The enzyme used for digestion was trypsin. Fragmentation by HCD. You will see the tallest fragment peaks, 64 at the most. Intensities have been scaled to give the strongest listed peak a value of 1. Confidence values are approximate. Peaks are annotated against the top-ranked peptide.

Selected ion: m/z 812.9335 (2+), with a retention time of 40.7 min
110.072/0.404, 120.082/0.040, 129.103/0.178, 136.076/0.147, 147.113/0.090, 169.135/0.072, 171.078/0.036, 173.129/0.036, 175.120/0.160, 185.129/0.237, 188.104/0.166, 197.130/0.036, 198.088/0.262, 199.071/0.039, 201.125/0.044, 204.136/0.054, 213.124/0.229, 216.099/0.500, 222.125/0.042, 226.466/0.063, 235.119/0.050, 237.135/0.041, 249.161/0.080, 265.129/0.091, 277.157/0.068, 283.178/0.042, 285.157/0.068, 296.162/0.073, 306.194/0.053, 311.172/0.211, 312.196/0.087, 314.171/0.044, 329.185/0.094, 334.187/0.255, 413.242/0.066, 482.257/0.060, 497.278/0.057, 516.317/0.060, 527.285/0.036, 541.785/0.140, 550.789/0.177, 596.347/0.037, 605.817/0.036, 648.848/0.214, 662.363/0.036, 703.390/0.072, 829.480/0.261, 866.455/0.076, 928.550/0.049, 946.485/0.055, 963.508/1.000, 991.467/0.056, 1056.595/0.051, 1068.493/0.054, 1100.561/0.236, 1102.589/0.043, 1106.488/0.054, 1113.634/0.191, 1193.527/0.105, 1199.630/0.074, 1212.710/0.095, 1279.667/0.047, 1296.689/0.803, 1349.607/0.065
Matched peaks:
y1 +R 175.120
y6 703.390
y7 +Y 866.455
y8 +P 963.508
y8 2+ 482.257
y9 +H 1100.561
y9 2+ 550.789
y10 +V 1199.630
y11 +P 1296.689
y11 2+ 648.848
b2 +NT 216.099
b3 +I 329.185
b6 +PVH 662.363
y8-NH3 946.485
y9-H2O 2+ 541.785
y11-NH3 1279.667
b2-H2O 198.088
b2-NH3 199.071
b3-H2O 311.172
a2 188.104
int. PV-CO 169.135
int. AL 185.129
int. PV 197.130
int. HP 235.119
int. VH 237.135
int. TIP 312.196
int. PVH 334.187
imm. H 110.072
imm. Y 136.076
Proposed sequence: NTIPVHPYGWTALR
Probability: 99%
PTMs: none
Monoisotopic mass: 1623.8522 Da
Bond coverage: 8 of 13
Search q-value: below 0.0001
Observed mass: 1623.852 Da
Residues the ladder does not order: N1-T2, G9-L13